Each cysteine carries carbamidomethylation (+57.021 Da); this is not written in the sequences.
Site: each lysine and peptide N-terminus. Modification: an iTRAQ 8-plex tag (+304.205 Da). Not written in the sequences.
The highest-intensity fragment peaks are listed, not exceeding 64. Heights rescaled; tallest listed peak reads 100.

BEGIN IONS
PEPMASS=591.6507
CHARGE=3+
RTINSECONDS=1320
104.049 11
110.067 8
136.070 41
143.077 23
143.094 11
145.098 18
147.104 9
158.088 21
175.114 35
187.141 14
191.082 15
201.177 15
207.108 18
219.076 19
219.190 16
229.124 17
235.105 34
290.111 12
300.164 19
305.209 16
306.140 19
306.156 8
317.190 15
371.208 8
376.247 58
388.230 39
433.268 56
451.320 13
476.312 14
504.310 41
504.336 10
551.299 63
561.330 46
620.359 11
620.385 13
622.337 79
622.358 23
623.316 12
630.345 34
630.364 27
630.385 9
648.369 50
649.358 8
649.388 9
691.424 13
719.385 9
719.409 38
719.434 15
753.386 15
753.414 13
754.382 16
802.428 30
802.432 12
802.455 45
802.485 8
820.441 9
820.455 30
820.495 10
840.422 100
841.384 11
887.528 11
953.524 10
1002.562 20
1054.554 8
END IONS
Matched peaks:
mz,ion
317.190,y3
388.230,y4
551.299,y5
622.337,y6
753.386,y7
1054.554,y10
376.247,b1
433.268,b2
504.310,b3
561.330,b4
648.369,b5
719.409,b6
820.441,b7
300.164,y3-NH3
371.208,y4-NH3
630.345,b5-H2O
802.432,b7-H2O
1002.562,b9-H2O
476.312,a3
Candidate sequences:
#1 AGAGSATLSMAYAAAR (0.99)
Monoisotopic mass: 1771.9194 Da
Mass error: +6.1 ppm
Explained intensity: 43%
Backbone bonds with an ion: 12 of 15
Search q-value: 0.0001
Measured neutral mass: 1771.930 Da
Residues the ladder does not order: L8-S9, A14-R16

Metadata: Origin (species): Arachis hypogaea. Recorded for this sample: run type: fraction series; material: shell; extract: high-pH reversed-phase peptide fraction; itraq channels: mixed treatment conditions. The protein sample was treated with trypsin for digestion. Tandem mass spectra were obtained on TripleTOF 5600.